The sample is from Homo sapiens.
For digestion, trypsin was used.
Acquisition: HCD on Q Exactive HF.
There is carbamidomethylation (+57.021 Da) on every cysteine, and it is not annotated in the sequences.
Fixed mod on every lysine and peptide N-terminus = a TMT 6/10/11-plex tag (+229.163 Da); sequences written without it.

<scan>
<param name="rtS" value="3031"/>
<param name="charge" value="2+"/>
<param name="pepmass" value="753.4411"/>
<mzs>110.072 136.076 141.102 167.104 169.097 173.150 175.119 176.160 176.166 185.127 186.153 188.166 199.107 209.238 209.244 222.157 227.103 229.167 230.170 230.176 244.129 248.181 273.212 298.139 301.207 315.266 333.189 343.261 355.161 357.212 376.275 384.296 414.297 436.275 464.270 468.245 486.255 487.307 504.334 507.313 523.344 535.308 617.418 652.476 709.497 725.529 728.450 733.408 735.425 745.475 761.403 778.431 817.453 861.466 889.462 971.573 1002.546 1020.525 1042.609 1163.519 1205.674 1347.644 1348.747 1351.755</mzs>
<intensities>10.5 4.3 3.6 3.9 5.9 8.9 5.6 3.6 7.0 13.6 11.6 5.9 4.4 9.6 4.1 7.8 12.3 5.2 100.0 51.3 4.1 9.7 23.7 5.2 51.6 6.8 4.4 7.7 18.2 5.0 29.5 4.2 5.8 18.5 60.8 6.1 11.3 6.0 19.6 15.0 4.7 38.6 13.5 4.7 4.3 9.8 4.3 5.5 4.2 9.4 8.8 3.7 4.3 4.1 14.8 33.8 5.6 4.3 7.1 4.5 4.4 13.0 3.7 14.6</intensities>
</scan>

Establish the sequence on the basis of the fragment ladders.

In neutral form, the 2+ precursor at m/z 753.4411 has a mass of 1504.868 Da.

Reading from the C-terminal end, the y series starts at water plus a proton (19.018):
y1 376.275: +357.257 = K(+229.16)
y2 504.334: +128.059 = Q
y3 617.418: +113.084 = L/I
y4 745.475: +128.057 = Q
y6 971.573: +226.098 = possibly E + P (order not shown)
y7 1042.609: +71.036 = A
y8 1205.674: +163.065 = Y
From the final y ion to the whole peptide (MH+): 300.20 = A with the terminal +229.16

b-ion ladder, read starting at the N-terminus, from a single proton (1.007):
b1 301.207: +300.200 = A with the terminal +229.16
b2 464.270: +163.063 = Y
b3 535.308: +71.038 = A
b5 761.403: +226.095 = possibly E + P (order not shown)
b6 889.462: +128.059 = Q
b7 1002.546: +113.084 = L/I
Taking water and the last b ion from MH+ leaves 485.32 = possibly K(+229.16) + Q (order not shown)

These steps get as far as AYA{226.095}QLQK, leaving the gaps open. Read L as L or I.

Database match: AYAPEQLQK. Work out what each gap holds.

PE accounts for the 226.095 gap (calc. 226.095).
Peptide mass: 1504.866 Da (calculated).

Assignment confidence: 0.99
Peaks accounted for: Imm-Y 136.076; AP-CO internal 141.102; AP internal 169.097; PE-CO internal 199.107; PE internal 227.103; intact tag 230.170; a1 273.212; APE internal 298.139; b1 301.207; PEQ internal 355.161; y1 376.275; a2 436.275; b2 464.270; PEQL internal 468.245; y2-NH3 487.307; y2 504.334; a3 507.313; b3 535.308; y3 617.418; y4-NH3 728.450; a5 733.408; y4 745.475; b5 761.403; a6 861.466; b6 889.462; y6 971.573; b7 1002.546; y7 1042.609; y8 1205.674